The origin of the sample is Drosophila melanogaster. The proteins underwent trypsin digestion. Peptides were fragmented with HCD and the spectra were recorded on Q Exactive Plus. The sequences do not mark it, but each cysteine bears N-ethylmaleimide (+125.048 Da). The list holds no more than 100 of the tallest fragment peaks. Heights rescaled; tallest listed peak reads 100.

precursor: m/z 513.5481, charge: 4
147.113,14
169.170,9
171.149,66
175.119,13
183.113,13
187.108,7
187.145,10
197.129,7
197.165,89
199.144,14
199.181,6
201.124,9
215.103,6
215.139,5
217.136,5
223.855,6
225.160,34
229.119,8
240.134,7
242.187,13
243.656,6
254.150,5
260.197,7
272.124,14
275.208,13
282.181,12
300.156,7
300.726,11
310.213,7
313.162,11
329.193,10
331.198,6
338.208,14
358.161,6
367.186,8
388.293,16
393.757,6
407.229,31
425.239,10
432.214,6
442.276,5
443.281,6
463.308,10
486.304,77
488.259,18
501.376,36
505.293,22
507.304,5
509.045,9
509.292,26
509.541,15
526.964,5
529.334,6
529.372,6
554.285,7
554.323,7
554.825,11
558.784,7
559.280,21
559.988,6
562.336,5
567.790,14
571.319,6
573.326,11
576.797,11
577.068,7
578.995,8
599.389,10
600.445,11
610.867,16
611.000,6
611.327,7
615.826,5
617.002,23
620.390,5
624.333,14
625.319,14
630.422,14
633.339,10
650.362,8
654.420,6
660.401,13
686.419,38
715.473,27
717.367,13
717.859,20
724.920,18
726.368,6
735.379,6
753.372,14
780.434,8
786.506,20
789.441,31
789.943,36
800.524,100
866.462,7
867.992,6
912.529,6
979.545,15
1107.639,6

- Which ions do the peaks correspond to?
  y1 +K (147.113) | y2 +K (275.208) | y3 +L (388.293) | y4 +L (501.376) | y5 +V (600.445) | y5^2 (300.726) | y6 +D (715.473) | y7 +A (786.506) | y7^2 (393.757) | y10^2 +GTL (529.334) | b11^2 (576.797) | b12^2 +L (633.339) | b14^2 +AD (726.368) | b2-17 (240.134) | b7-17^2 (367.186) | b8-18^2 (432.214) | b11-18^2 (567.790) | b12-18^2 (624.333) | b14-18^2 (717.367) | b14-17^2 (717.859) | parent-18^4 (509.045) | parent-17^4 (509.292) | internal-LAD (300.156) | parent-17^4+i (509.541)

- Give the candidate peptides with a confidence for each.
  1. QKDGALHMIGTLADVLLKK, 0.99

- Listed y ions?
  y1, y2, y3, y4, y5, y6, y7 and y10.

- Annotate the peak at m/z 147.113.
  Peak at m/z 147.113, assigned y1: the last residue (K), charge 1+.

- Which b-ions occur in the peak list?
  b11, b12 and b14.

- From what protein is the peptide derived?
  GH01576p (msk, Q86NK4), residues 430 to 448.